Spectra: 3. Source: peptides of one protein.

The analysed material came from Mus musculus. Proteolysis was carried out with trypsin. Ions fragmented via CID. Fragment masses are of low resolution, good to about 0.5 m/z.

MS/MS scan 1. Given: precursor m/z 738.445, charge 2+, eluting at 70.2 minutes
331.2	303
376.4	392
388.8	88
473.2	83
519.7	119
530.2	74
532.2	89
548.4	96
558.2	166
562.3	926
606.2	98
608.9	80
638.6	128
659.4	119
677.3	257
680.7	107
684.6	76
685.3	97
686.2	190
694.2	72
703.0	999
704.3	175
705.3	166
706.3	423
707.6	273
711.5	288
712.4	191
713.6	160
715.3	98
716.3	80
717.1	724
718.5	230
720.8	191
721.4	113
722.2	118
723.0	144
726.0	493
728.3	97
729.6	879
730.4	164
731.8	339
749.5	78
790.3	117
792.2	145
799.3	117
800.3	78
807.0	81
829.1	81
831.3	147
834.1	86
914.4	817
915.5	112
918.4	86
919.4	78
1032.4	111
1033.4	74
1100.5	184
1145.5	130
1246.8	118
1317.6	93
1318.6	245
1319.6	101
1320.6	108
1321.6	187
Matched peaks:
mz,ion
376.4,y1 +K[TMT6plex]
562.3,y3 +SV
677.3,y4 +D
790.3,y5 +I
918.4,y6 +Q
1032.4,y7 +N
1145.5,y8 +L
331.2,b1 +[TMT6plex]-T
558.2,b3 +LN
686.2,b4 +Q
799.3,b5 +I
914.4,b6 +D
1100.5,b8 +SV
530.2,a3
729.6,prec-H2O(2+)
800.3,b5 isotope
915.5,b6 isotope
1033.4,y7 isotope
Proposed sequence: [TMT6plex]-TLNQIDSVK[TMT6plex]
Posterior probability: 99%
Close rivals: n/a

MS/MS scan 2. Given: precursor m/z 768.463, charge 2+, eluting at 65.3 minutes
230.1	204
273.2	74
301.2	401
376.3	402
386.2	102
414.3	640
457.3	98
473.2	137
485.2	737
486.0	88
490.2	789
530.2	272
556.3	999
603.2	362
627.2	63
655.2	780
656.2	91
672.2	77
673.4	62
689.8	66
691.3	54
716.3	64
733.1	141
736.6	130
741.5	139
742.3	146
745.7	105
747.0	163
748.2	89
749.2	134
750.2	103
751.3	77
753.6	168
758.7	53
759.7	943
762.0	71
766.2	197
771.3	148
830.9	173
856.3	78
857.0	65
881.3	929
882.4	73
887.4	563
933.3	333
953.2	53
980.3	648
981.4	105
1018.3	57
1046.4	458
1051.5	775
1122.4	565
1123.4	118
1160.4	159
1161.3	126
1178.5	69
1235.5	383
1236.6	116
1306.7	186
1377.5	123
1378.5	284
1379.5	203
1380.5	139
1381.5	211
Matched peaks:
mz,ion
376.3,y1 +K[TMT6plex]
490.2,y2 +N
603.2,y3 +I
766.2,y4 +Y
881.3,y5 +D
980.3,y6 +V
1051.5,y7 +A
1122.4,y8 +A
1235.5,y9 +L
301.2,b1 +[TMT6plex]-A
414.3,b2 +L
485.2,b3 +A
556.3,b4 +A
655.2,b5 +V
933.3,b7 +DY
1046.4,b8 +I
1160.4,b9 +N
473.2,y2-NH3
749.2,y4-NH3
273.2,a1
386.2,a2
457.3,a3
627.2,a5
742.3,a6
1018.3,a8
759.7,prec-H2O(2+)
486.0,b3 isotope
656.2,b5 isotope
882.4,y5 isotope
981.4,y6 isotope
1123.4,y8 isotope
1161.3,b9 isotope
1236.6,y9 isotope
Proposed sequence: [TMT6plex]-ALAAVDYINK[TMT6plex]
Posterior probability: 99%
Close rivals: n/a

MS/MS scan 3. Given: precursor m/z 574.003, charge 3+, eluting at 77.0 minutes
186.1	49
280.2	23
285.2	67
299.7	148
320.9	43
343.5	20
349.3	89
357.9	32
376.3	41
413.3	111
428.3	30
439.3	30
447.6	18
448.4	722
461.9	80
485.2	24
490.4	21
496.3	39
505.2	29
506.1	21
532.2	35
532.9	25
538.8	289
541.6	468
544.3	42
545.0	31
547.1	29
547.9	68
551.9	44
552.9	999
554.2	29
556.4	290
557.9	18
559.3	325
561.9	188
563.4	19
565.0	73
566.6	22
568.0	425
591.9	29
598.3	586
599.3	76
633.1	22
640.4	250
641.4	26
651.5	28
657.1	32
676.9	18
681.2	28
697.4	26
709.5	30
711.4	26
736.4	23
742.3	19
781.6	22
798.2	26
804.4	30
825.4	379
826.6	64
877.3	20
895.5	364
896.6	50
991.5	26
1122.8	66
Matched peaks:
mz,ion
485.2,y5
598.3,y6 +P[Oxidation]
299.7,y6(2+)
711.4,y7 +I
895.5,y9 +PS
448.4,y9(2+)
541.6,b3 +[TMT6plex]-TPI
640.4,b4 +V
697.4,b5 +G
349.3,b5(2+)
825.4,b6 +Q
413.3,b6(2+)
461.9,b7(2+) +P
1122.8,b9 +SI
561.9,b9(2+)
552.9,b9-H2O(2+)
568.0,prec-H2O(3+)
599.3,y6 isotope
641.4,b4 isotope
896.6,y9 isotope
Proposed sequence: [TMT6plex]-TPIVGQPSIP[Oxidation]GGPVR
Posterior probability: 90%
Close rivals: n/a

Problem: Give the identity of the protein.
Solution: Alpha-2-HS-glycoprotein (AHSG, P12763, Bos taurus).

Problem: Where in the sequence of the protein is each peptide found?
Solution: ALAAVDYINK (41-50), TLNQIDSVK (59-67), TPIVGQPSIPGGPVR (334-348).

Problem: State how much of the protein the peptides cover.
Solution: Out of 359 residues, 34; that is 9%.